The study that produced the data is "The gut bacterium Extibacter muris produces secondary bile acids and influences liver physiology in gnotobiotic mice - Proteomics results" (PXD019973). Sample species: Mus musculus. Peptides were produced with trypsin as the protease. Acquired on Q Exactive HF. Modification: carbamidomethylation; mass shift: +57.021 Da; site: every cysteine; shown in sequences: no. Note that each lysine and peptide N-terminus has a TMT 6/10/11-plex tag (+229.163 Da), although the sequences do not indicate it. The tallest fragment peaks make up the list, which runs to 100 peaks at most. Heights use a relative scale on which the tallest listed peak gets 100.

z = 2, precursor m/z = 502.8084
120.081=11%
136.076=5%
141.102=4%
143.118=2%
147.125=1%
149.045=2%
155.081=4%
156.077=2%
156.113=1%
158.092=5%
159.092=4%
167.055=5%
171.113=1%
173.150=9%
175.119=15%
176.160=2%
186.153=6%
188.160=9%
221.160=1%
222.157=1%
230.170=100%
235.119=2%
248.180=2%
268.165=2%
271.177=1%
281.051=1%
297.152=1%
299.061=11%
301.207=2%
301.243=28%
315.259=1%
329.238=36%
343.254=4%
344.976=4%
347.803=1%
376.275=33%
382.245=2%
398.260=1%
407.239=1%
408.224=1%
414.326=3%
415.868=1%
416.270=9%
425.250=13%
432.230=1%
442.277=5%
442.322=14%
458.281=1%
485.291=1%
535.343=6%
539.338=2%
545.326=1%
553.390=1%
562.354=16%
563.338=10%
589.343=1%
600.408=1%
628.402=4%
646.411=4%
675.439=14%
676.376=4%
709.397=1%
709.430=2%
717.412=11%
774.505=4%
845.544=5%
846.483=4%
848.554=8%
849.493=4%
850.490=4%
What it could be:
1. VSFPGLR, probability 95%
Modified residues: only the fixed ones; Elemental formula: C44[13C]4H78N11[15N]O11; Calculated mass: 1003.6018 Da; Mass error: +0.5 ppm; Bond coverage: 5 of 6; Source protein: Epiplakin (Eppk1, Q8R0W0); Protein's organism: Mus musculus; Order not fixed by the main ion series: P4-G5
Fragment annotation:
immonium F: 120.081
y1-NH3: 158.092
y1: 175.119
whole tag: 230.170
int(PGL): 268.165
y2-NH3: 271.177
a1: 301.243
b1: 329.238
b2-H2O: 398.260
b2: 416.270
y4-NH3: 425.250
y4: 442.277
a3: 535.343
b3-H2O: 545.326
b3: 563.338
y5: 589.343
y6: 676.376
b5: 717.412